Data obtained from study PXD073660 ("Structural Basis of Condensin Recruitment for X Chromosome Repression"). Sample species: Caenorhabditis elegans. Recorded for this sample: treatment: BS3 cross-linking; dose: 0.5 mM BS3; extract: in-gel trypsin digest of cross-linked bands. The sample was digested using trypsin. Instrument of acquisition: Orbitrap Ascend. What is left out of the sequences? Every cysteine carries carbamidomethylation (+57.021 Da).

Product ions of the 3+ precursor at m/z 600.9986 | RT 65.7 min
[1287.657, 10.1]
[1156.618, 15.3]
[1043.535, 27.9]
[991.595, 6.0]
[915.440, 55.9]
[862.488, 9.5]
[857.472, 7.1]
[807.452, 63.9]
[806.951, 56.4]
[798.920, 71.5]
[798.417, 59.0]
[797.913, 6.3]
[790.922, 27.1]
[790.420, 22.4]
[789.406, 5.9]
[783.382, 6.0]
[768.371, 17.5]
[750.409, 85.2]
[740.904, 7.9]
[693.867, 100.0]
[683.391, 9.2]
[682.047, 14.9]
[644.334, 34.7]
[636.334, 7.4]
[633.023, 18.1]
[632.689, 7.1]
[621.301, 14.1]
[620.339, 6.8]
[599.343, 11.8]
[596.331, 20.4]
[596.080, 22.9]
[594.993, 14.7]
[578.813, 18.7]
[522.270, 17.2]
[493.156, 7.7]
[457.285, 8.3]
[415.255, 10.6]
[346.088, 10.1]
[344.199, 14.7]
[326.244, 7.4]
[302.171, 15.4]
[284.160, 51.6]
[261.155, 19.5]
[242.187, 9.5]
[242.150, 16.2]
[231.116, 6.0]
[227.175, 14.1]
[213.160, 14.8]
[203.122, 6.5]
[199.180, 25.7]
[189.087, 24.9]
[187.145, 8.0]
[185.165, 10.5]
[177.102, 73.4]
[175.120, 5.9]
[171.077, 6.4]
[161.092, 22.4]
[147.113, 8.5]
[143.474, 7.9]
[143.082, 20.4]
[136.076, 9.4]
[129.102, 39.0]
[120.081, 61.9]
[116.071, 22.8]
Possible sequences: {"STIIVMLKFFCSINK": "99%"}
Formula: C83H137N19O21S2 | Monoisotopic mass: 1799.9678 Da | Precursor mass error: +3.4 ppm | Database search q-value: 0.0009 | Organism: Caenorhabditis elegans | Observed mass: 1799.974 Da | Residues the ladder does not order: C11-I13
Peak labels:
120.081,F immonium
129.102,y1-H2O
147.113,y1
161.092,a2
171.077,b2-H2O
185.165,internal IV-CO
189.087,b2
199.180,internal II-CO
203.122,internal VM-CO
213.160,internal IV
227.175,internal II
231.116,internal VM
242.187,internal LK
261.155,y2
284.160,b3-H2O
302.171,b3
326.244,internal IIV
344.199,internal IVM
415.255,b4
457.285,internal IIVM
522.270,y8^2
578.813,y9^2
594.993,parent-H2O^3
621.301,y5
644.334,y10^2
693.867,y11^2
750.409,y12^2
768.371,y6
806.951,y13^2
807.452,y13^2 13C
857.472,y14^2
915.440,y7
1043.535,y8
1156.618,y9
1287.657,y10